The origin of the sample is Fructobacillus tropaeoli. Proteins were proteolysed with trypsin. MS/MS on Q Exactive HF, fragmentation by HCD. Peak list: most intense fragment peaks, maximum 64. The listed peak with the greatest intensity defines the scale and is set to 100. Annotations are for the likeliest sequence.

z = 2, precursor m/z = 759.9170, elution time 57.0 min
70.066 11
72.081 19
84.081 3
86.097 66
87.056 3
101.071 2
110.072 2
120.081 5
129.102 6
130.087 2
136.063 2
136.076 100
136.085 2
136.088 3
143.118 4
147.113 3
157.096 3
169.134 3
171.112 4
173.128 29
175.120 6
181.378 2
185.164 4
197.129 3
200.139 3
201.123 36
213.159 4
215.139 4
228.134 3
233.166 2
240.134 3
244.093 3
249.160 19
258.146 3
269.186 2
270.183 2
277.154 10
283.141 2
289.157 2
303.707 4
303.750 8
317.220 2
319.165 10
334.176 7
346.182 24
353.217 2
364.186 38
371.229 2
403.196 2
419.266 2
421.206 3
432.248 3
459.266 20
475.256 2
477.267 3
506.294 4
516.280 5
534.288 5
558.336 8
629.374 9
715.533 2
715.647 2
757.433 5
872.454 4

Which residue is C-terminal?
R, that is, arginine.

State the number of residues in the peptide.
It contains 14 residues.

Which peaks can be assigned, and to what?
175.120	y1
289.157	y2
346.182	y3
459.266	y4
558.336	y5
629.374	y6
757.433	y7
872.454	y8
201.123	b2
364.186	b3
477.267	b4
534.288	b5
516.280	b5-H2O
173.128	a2
506.294	a5
143.118	internal LG-CO
171.112	internal LG
185.164	internal VI-CO
213.159	internal VI
244.093	internal DQ
249.160	internal LY-CO
270.183	internal VIG
277.154	internal LY
334.176	internal YLG
72.081	immonium V
86.097	immonium L/I
87.056	immonium N
101.071	immonium Q
136.076	immonium Y

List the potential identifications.
SLYLGIDQAVIGNR, probability 99%

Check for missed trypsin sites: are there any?
Missed sites: 0.

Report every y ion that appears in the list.
y1, y2, y3, y4, y5, y6, y7 and y8.

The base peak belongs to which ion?
The peak at m/z 136.076 comes from immonium Y, that is, the immonium ion of tyrosine.

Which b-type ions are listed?
b2, b3, b4 and b5.